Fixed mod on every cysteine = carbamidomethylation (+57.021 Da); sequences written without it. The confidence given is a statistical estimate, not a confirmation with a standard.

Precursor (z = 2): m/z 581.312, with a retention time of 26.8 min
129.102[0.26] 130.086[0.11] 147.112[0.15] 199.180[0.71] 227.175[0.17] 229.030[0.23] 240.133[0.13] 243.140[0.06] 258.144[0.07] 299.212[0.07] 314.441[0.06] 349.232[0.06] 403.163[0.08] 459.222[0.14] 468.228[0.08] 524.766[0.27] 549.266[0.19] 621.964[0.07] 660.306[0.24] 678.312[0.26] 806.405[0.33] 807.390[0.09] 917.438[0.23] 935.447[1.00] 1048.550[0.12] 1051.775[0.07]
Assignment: LIEKECLEK 99%
Modified residues: only the fixed ones
Calculated mass: 1160.6111 Da
Intensity explained: 82%
Backbone bonds with an ion: 6 of 8
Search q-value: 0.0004
Protein: SURP and G-patch domain-containing protein 2 (SUGP2, Q8IX01)
Protein's organism: Homo sapiens
Precursor neutral mass: 1160.609 Da
Residues whose order the peaks leave open: C6-E8
Peak labels: 129.10 is y1-H2O, 130.09 is y1-NH3, 147.11 is y1, 199.18 is a2, 227.18 is b2, 258.14 is y2-H2O, 403.16 is internal ECL, 459.22 is y7-H2O++, 468.23 is y7++, 524.77 is y8++, 549.27 is y4, 660.31 is y5-H2O, 678.31 is y5, 806.41 is y6, 917.44 is y7-H2O, 935.45 is y7

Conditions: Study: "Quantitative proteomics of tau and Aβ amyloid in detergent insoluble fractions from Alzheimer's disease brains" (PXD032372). Taxonomy: Homo sapiens. Proteins were proteolysed with trypsin. The spectra come from Orbitrap Eclipse, and fragmentation was by HCD.